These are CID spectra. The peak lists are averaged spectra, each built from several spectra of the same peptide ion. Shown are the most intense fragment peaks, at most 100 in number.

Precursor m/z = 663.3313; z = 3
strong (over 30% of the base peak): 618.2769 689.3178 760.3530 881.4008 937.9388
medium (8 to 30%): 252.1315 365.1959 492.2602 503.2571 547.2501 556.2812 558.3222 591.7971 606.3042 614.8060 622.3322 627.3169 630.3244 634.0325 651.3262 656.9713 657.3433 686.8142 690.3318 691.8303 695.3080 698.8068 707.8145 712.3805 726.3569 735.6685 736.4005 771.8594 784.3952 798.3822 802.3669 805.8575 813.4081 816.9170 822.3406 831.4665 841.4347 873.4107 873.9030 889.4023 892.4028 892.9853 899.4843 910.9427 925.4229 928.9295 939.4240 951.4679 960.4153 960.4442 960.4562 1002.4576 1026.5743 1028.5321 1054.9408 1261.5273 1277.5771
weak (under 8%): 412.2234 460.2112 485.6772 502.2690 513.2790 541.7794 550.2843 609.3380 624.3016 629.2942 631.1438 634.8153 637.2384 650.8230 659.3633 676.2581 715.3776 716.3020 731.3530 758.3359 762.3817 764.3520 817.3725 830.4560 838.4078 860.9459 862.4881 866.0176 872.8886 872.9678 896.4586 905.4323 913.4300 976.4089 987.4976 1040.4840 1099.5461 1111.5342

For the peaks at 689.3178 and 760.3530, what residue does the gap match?
The two peaks differ by 71.0352; this matches alanine (A), residue mass 71.0371.

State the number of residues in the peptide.
19 residues in total.

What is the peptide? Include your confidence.
  ILSFLHSTEAEAADGPAMK | 0.99

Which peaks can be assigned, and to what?
881.4008 y17²⁺
689.3178 y7
760.3530 y8
618.2769 y6
937.9388 y18²⁺
928.9295 y18-H2O²⁺
889.4023 y9
707.8145 y14²⁺
614.8060 b11²⁺
960.4442 y10
1028.5321 b9
503.2571 y5
690.3318 y7 M+1
899.4843 b8
698.8068 y14-H2O²⁺
252.1315 y5²⁺
1277.5771 y13
771.8594 b15²⁺
1099.5461 b10
764.3520 y15²⁺
550.2843 b10²⁺
872.8886 y17-NH3²⁺

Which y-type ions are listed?
y5, y6, y7, y8, y9, y10, y13, y14, y15, y17 and y18.

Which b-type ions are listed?
b8, b9, b10, b11 and b15.

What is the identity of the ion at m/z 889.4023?
The signal at m/z 889.4023 is annotated y9: the last 9 residues (EAADGPAMK), charge 1+.